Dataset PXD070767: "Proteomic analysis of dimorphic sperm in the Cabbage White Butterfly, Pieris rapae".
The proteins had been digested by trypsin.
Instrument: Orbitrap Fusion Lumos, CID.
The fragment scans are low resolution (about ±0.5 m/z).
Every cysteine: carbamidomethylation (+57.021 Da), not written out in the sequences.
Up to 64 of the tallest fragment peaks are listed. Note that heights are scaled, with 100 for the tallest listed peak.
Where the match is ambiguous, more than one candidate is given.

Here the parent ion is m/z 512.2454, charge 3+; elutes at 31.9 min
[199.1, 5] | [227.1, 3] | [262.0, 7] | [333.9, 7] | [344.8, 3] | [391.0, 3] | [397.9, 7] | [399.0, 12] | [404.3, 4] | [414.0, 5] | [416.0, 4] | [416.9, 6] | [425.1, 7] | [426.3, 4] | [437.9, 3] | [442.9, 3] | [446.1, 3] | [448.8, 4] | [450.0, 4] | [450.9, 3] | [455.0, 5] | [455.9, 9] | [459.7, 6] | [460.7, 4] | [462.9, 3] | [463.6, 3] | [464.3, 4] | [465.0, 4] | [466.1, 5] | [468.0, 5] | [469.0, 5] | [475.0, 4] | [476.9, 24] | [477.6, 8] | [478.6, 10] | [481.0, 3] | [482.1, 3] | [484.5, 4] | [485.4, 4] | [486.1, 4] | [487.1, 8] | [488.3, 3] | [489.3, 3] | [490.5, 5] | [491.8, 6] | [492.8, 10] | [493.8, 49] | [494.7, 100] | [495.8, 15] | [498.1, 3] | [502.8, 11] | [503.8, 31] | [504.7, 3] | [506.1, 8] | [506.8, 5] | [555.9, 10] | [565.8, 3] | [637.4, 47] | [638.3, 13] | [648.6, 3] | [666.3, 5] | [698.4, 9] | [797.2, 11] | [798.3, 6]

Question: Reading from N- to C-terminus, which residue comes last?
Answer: R = arginine.

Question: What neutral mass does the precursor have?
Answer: That works out to 1533.714 Da: (m/z − 1.00728) × 3.

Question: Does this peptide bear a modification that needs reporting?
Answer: The answer is no.

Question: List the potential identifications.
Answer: TCYVCGKPGHISR
How sure: good

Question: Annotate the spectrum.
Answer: [(555.9, "y10^2"), (478.6, "y12^3"), (425.1, "b3"), (637.4, "y11^2 or b11^2")]

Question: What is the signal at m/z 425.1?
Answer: At m/z 425.1 the ion is b3, which denotes the first 3 residues (TCY), charge 1+.

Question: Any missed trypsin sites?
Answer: None.

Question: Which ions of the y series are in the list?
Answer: y10 and y12.